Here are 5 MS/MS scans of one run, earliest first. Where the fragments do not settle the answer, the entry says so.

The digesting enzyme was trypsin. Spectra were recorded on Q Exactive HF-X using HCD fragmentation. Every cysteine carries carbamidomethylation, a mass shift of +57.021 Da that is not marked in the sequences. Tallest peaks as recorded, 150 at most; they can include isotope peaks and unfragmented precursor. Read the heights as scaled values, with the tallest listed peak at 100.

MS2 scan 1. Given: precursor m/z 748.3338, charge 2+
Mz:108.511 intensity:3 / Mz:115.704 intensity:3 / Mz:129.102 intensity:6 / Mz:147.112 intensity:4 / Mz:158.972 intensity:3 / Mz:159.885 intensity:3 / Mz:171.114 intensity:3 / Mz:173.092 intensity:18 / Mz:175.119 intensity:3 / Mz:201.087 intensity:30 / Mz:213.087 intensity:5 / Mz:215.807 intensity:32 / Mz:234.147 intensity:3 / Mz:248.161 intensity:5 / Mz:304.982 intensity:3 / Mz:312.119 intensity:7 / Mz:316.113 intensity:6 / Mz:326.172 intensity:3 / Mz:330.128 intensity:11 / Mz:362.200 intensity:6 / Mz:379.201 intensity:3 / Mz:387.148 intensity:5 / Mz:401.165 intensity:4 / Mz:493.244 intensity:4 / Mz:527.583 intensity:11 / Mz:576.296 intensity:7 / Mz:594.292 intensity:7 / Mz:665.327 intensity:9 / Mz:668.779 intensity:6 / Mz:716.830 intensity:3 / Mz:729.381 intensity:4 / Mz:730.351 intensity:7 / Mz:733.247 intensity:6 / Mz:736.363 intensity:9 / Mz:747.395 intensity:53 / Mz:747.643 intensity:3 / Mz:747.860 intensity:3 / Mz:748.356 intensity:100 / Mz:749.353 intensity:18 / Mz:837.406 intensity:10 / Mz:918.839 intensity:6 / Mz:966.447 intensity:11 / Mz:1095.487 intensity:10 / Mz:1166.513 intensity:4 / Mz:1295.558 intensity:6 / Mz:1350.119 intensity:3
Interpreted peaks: nothing assigned
Rank 1: none found

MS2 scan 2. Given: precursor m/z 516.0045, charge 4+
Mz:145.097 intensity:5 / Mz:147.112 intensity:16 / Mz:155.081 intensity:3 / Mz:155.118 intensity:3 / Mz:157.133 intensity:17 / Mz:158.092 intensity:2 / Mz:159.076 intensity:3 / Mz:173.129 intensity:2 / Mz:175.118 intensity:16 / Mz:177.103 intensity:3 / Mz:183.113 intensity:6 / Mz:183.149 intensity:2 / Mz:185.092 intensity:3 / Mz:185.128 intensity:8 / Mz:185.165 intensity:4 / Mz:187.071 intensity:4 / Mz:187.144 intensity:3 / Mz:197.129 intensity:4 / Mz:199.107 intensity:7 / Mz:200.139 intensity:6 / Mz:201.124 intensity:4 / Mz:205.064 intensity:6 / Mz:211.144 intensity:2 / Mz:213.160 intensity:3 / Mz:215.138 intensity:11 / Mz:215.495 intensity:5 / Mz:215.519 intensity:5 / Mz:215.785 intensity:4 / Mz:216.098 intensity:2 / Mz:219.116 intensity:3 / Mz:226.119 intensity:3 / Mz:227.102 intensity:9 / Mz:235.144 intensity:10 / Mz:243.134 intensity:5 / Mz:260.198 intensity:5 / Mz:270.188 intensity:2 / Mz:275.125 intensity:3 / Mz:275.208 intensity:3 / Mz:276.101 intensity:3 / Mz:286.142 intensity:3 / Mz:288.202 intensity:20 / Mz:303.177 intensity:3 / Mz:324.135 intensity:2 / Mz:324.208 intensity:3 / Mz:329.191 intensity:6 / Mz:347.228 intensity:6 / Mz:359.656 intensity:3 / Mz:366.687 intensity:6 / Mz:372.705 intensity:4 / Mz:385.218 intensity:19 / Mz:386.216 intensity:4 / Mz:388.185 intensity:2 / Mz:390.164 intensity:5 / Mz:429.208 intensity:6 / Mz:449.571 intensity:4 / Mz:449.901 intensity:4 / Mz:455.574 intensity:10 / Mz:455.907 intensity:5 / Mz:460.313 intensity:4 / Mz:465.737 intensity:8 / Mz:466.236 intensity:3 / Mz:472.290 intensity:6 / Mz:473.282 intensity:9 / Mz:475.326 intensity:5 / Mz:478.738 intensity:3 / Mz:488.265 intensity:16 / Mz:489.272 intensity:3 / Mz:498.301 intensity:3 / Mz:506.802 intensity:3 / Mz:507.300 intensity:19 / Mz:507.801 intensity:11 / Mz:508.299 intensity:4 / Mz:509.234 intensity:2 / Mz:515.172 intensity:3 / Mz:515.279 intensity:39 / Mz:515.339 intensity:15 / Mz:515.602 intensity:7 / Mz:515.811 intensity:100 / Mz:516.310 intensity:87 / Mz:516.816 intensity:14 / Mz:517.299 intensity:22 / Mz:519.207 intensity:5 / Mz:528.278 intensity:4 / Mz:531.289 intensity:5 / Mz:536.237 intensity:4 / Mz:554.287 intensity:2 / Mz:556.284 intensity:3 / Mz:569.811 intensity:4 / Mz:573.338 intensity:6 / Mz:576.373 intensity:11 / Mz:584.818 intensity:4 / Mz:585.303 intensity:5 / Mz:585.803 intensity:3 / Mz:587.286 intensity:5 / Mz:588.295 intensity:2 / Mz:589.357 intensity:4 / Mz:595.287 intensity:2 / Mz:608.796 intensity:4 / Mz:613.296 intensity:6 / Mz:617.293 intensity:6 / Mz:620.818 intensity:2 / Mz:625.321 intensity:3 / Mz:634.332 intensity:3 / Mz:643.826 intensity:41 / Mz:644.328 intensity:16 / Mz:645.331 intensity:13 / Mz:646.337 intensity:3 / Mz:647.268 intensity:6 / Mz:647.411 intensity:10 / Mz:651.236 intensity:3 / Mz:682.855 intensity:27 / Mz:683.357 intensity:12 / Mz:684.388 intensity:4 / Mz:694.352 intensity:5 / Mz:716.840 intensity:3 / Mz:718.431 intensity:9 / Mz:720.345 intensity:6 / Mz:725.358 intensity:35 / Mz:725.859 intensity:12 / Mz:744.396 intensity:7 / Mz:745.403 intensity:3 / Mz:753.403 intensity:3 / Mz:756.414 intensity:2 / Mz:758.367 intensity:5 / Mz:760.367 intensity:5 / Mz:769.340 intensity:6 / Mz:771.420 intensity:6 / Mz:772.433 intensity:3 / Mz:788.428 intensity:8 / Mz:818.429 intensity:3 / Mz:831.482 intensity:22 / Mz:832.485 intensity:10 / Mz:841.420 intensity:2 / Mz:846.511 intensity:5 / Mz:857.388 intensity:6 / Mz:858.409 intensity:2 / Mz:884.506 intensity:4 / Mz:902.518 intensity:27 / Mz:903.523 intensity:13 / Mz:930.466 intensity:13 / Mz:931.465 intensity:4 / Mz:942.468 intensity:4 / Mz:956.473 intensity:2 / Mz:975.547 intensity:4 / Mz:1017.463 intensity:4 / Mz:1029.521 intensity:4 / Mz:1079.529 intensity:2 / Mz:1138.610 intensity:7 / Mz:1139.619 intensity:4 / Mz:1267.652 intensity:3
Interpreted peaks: nothing assigned
Rank 1: none found

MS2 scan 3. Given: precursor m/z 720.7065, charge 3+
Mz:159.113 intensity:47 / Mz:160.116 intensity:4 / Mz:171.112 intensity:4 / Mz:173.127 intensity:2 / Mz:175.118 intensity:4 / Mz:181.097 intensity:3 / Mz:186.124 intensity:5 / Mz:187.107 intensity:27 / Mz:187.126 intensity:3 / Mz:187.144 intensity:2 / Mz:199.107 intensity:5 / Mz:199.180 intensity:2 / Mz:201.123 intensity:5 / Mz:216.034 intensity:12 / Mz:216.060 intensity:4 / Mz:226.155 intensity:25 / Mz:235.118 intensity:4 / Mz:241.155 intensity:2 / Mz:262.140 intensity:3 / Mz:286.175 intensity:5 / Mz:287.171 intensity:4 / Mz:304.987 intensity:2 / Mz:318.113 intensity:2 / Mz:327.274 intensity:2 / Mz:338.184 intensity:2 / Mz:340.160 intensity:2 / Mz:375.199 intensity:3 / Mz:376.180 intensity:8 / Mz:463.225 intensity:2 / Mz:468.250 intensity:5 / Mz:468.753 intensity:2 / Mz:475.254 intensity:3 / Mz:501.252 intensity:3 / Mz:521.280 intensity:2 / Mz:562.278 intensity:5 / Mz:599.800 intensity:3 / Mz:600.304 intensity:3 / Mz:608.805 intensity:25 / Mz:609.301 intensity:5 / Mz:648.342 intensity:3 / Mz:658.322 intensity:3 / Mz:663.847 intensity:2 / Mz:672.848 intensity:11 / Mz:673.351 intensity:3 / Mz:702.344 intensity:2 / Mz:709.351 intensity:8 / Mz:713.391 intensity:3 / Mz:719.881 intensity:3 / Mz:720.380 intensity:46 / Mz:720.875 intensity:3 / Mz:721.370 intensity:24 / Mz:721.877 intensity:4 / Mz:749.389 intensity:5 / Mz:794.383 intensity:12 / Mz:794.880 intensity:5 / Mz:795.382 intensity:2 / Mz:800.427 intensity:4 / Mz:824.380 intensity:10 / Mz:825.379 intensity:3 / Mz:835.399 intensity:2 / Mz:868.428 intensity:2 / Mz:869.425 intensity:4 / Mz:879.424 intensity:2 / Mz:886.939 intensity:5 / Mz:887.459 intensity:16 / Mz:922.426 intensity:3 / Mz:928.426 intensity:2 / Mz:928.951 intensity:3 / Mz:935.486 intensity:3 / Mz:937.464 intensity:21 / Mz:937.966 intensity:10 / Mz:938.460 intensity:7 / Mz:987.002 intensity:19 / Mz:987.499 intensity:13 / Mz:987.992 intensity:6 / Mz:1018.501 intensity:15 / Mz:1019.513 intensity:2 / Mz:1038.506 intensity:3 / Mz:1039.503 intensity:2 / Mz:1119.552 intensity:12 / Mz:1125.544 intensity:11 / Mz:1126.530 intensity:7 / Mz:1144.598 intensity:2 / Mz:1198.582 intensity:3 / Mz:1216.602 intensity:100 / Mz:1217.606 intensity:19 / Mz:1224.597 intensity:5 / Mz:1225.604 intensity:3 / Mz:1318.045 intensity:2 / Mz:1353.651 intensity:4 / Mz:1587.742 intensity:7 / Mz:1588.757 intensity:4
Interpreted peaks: y2 (262.140); y3 (376.180); y4 (475.254); y5 (562.278); y6 (709.351); y7 (824.380); y8 (937.464); y9 (1038.506); y10 (1125.544); y11 (1224.597); y12 (1353.651); y14 (1587.742); y14(2+) (794.383); y16(2+) (886.939); y18(2+) (987.002); b2 (187.107); b3 (286.175); b9 (935.486); b9(2+) (468.250); y17-NH3(2+) (928.951); a2 (159.113); internal-TGK (287.171); a2+i (160.116); b9(2+)+i (468.753); y14(2+)+i (794.880); y14(2+)+2i (795.382); y7+i (825.379); y8+i (938.460); y18(2+)+i (987.499); y9+i (1039.503); y11+i (1225.604); y14+i (1588.757)
Rank 1: SVVTGKPHEVSTLDFSVNDK isolated at M+1, almost certain, 99%

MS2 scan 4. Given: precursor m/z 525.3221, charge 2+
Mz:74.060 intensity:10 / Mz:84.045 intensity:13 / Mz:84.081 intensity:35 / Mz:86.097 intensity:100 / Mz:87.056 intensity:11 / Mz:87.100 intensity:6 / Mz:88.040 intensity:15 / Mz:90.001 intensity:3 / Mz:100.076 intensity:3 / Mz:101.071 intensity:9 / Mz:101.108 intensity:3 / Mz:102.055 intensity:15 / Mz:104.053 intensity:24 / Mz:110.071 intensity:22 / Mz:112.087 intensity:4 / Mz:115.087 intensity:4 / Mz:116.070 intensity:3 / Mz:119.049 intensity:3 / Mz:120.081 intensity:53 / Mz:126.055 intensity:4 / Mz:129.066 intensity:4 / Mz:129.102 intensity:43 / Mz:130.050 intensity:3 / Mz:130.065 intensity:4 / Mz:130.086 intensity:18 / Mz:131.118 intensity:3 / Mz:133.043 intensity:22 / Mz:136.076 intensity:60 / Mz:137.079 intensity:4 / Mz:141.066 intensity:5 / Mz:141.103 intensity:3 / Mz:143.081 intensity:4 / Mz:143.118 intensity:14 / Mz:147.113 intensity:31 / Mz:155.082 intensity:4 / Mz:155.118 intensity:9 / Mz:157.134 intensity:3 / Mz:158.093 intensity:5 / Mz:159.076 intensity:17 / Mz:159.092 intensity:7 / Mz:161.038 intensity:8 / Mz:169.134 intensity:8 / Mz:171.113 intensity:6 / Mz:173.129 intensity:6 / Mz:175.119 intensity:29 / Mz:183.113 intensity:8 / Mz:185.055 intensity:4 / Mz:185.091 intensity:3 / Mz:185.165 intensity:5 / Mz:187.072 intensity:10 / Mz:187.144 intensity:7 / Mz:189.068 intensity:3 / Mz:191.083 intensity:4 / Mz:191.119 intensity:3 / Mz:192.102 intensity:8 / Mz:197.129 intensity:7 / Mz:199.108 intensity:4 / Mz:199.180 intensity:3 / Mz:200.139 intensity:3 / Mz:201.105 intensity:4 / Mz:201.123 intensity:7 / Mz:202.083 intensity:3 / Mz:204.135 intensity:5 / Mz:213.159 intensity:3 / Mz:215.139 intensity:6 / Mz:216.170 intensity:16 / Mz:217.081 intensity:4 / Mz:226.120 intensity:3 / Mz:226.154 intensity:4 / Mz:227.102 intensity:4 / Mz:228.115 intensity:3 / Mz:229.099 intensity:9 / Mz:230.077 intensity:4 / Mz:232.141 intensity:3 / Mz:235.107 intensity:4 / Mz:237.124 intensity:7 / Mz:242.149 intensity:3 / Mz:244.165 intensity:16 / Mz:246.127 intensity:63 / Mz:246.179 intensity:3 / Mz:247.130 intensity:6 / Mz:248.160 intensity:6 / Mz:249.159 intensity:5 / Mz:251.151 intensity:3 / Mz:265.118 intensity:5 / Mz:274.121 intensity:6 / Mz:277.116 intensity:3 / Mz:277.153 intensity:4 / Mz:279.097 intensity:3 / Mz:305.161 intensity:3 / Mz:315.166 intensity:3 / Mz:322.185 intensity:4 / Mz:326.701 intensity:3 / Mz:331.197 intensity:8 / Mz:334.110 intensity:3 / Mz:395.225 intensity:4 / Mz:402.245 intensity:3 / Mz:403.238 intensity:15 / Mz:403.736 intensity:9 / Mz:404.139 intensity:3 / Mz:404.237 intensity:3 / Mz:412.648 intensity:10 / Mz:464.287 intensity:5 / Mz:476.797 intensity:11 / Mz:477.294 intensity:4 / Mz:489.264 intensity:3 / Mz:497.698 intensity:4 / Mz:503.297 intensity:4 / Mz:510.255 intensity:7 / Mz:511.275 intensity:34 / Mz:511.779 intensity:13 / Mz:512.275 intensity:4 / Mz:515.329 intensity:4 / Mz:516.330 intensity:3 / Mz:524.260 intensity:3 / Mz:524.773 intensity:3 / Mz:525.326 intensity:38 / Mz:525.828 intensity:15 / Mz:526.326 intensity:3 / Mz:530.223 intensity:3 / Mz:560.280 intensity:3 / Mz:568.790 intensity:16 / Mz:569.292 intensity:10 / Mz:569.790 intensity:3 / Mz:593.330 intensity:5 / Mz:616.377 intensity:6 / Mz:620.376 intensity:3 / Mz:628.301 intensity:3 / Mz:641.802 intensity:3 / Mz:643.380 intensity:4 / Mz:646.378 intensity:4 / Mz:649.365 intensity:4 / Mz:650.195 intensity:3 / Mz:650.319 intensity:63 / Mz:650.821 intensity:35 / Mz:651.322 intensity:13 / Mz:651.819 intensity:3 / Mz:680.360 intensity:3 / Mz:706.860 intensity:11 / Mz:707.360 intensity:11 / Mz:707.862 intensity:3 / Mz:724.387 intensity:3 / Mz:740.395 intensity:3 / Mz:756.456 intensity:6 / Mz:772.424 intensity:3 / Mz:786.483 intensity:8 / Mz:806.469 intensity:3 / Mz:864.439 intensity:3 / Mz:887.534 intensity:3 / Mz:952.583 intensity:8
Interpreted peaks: y1 (147.113); y2 (244.165); y3 (331.197); y6 (643.380); y7 (756.456); y9 (952.583); y9(2+) (476.797); b6 (620.376); b8 (806.469); y1-H2O (129.102); y1-NH3 (130.086); y2-H2O (226.154); b5-H2O (503.297); immonium K-NH3 (84.081); immonium L/I (86.097); immonium N (87.056); immonium K (101.108); immonium L/I+i (87.100); y9(2+)+i (477.294)
Rank 1: PPVLNVVSPK, highly likely, 85%
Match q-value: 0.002

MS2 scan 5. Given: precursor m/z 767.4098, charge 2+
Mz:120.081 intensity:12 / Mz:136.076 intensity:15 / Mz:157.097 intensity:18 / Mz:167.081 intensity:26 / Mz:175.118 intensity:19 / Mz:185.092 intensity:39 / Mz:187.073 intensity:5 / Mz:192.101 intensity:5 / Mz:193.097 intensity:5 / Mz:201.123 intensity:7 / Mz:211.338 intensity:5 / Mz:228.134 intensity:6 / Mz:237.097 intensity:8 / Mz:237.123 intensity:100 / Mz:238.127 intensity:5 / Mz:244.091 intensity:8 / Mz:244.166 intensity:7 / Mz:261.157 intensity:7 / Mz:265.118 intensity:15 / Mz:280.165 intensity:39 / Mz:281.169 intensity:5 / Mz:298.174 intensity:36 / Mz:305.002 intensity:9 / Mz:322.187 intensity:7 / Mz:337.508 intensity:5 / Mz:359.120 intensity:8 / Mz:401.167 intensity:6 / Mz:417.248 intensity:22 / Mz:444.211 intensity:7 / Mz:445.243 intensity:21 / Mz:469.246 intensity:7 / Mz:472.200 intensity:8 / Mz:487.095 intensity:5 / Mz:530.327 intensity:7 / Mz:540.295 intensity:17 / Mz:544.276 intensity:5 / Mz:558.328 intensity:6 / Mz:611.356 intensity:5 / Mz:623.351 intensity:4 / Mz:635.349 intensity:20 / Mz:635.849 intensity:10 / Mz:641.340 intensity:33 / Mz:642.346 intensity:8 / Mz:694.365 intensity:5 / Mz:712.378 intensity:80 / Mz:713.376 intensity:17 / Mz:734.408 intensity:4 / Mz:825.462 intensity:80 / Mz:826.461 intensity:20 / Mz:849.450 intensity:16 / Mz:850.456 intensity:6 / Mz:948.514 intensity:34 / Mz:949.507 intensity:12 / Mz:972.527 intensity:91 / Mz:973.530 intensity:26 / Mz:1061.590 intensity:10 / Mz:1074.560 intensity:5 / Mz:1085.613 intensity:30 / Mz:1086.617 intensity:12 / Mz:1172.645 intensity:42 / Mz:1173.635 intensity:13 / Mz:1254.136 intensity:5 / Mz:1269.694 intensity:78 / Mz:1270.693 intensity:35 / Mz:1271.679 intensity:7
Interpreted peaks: y1 (175.118); y6 (734.408); y7 (849.450); y8 (948.514); y9 (1061.590); b4 (401.167); b5 (472.200); a2 (201.123); a5 (444.211); immonium F (120.081); y7+i (850.456)
Rank 1: LDGDAIVDFVEALR isolated at M+1, more likely than not, 75%